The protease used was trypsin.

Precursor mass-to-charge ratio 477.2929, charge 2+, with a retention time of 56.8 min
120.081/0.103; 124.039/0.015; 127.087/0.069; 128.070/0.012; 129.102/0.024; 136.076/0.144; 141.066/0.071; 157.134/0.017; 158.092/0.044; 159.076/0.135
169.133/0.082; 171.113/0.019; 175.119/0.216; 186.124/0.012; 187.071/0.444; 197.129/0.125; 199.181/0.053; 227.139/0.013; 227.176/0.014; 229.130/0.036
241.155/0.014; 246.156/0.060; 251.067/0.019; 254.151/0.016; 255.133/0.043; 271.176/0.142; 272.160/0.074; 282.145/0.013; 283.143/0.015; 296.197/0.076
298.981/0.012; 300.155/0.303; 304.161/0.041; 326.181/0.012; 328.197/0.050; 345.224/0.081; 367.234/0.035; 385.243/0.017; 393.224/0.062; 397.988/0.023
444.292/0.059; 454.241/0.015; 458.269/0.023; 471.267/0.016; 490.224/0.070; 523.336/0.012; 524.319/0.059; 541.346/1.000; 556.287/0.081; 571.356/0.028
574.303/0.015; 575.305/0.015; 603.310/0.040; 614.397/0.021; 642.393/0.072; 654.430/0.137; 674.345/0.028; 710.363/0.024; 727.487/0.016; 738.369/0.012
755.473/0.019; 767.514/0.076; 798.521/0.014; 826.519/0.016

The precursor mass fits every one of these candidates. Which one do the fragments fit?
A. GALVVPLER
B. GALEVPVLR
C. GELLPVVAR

Result: C, GELLPVVAR.

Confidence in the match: 99%
Fragment assignments:
158.092,y1-NH3
159.076,a2
169.133,internal PV-CO
171.113,internal VA
175.119,y1
187.071,b2
197.129,internal PV
199.181,internal LL-CO
227.176,internal LL
229.130,y2-NH3
246.156,y2
271.176,y5^2
272.160,a3
282.145,b3-H2O
296.197,internal PVV
300.155,b3
328.197,y3-NH3
345.224,y3
367.234,internal PVVA
444.292,y4
524.319,y5-NH3
541.346,y5
654.430,y6
767.514,y7
Probably co-isolated: RLSTIALALGEER (3+, m/z 476.94): y2 304.161, b4 458.269, y4 490.224, b5 571.356, y5 603.310, b6 642.393, y6 674.345, b7 755.473, b8 826.519